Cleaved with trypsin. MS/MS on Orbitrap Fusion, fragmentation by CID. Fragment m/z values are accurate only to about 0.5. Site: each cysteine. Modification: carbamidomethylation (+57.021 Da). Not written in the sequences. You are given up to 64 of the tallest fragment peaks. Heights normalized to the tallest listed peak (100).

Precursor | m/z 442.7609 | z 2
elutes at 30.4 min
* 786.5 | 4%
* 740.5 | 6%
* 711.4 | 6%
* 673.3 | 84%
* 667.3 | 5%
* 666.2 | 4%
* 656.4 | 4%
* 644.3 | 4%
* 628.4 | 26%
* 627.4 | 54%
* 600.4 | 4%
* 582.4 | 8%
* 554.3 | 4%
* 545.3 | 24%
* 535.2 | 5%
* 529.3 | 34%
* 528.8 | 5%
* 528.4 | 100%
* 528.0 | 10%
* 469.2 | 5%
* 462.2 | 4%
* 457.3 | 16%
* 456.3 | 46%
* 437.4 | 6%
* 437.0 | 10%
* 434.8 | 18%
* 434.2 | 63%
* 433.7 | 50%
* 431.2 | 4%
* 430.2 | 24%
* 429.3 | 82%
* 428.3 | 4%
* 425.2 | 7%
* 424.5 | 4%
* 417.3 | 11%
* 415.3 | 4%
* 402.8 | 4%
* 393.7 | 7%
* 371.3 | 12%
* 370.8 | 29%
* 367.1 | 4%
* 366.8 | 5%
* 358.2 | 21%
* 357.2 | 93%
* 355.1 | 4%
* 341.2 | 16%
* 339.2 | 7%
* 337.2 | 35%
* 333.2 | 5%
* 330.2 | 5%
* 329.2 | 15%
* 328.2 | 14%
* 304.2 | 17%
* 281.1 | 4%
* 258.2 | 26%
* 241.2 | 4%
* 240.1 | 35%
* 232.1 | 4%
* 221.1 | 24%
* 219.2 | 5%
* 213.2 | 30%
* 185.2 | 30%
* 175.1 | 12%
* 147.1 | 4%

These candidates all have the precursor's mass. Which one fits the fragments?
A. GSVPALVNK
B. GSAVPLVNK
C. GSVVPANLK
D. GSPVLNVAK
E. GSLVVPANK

The answer is E.

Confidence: confident, 99%
Interpreted peaks: 147.1 = y1 +K, 429.3 = y4 +PAN, 528.4 = y5 +V, 627.4 = y6 +V, 740.5 = y7 +L, 370.8 = y7^2, 258.2 = b3 +GSL, 357.2 = b4 +V, 456.3 = b5 +V, 240.1 = b3-H2O, 339.2 = b4-H2O, 329.2 = a4, 428.3 = a5, 434.2 = prec-H2O^2, 358.2 = b4+i, 430.2 = y4+i, 457.3 = b5+i, 628.4 = y6+i